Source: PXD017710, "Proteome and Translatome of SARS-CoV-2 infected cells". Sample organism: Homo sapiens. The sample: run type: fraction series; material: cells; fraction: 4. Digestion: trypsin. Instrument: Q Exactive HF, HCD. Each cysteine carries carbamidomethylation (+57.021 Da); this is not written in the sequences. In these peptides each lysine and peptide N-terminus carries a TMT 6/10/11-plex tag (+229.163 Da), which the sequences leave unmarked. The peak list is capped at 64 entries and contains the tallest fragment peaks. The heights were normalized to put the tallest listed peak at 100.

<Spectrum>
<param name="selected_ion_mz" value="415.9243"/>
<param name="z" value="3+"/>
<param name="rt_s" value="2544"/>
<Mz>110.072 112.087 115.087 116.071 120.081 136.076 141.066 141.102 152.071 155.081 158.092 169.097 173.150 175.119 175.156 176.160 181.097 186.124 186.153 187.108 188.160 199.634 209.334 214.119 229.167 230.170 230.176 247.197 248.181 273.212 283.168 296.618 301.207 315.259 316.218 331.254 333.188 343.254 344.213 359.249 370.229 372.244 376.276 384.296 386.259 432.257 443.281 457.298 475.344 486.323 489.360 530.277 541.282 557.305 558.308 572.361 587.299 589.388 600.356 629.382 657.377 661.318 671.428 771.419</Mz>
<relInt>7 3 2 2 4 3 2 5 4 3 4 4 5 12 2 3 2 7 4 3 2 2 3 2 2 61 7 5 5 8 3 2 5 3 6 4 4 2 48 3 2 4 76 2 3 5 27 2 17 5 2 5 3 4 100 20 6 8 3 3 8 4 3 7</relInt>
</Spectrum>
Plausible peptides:
1. NVDVNVK - 0.99
Mods: only the fixed ones | Formula: C49[13C]8H98N12[15N]2O16 | Theoretical neutral mass: 1244.7494 Da | Precursor error: +1.3 ppm | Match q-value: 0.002 | Source protein: Acyl-CoA-binding domain-containing protein 6 (ACBD6, Q9BR61) | Measured neutral mass: 1244.751 Da | Stretches of unproven order: none
Peaks accounted for:
* 558.308 = b_3
* 376.276 = y_1
* 230.170 = whole tag
* 344.213 = b_1
* 443.281 = b_2
* 572.361 = y_3-NH3
* 475.344 = y_2
* 657.377 = b_4
* 589.388 = y_3
* 771.419 = b_5
* 186.124 = internal VN-CO
* 316.218 = a_1
* 629.382 = a_4
* 671.428 = y_4-NH3
* 541.282 = b_3-NH3
* 359.249 = y_1-NH3
* 214.119 = internal VN